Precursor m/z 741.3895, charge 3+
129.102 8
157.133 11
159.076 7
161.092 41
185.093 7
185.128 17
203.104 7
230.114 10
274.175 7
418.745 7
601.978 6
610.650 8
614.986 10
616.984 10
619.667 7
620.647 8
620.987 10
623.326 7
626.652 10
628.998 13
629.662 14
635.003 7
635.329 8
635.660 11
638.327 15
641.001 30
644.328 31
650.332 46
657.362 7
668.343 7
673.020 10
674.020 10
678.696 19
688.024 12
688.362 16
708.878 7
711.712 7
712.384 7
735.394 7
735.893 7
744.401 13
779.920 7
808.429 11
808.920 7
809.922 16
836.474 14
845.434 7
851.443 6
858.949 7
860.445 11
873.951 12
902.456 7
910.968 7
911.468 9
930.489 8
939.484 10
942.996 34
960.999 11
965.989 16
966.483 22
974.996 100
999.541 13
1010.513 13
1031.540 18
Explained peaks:
mz,ion
161.092,y2
230.114,TGA internal
274.175,y3
418.745,b6^2
708.878,b11^2
735.394,parent-18^3
735.893,b12-17^2
744.401,b12^2
809.922,b13^2
836.474,b6
851.443,b14-18^2
860.445,b14^2
902.456,b15-17^2
910.968,b15^2
911.468,b15^2+i
939.484,b16^2
965.989,b17-18^2
966.483,b17-17^2
974.996,b17^2
1031.540,b18^2
ID: RLKM[Oxidation]YKHSNNKAMTTGAIAA, probability 0.90
Modifications: oxidation on M4
Formula: C94H160N30O28S2
Explained intensity: 39%
Bond coverage: 9 of 19
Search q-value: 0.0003
Source protein: Proteasome subunit beta type-1 (PSMB1, P20618)
Taxon: Homo sapiens
Precursor neutral mass: 2221.147 Da
Residues whose order the peaks leave open: R1-K6, H7-K11

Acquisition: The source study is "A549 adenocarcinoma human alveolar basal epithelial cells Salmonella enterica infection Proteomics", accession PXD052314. Species in the dataset: Escherichia coli and Homo sapiens. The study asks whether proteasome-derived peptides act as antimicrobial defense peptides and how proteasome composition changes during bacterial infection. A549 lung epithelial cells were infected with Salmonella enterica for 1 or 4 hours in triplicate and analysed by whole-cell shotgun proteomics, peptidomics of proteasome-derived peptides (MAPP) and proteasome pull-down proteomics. Sample details: strain: A549; material: cells. No protease was used to prepare these peptides. Peptides were fragmented with HCD and the spectra were recorded on Orbitrap Exploris 480.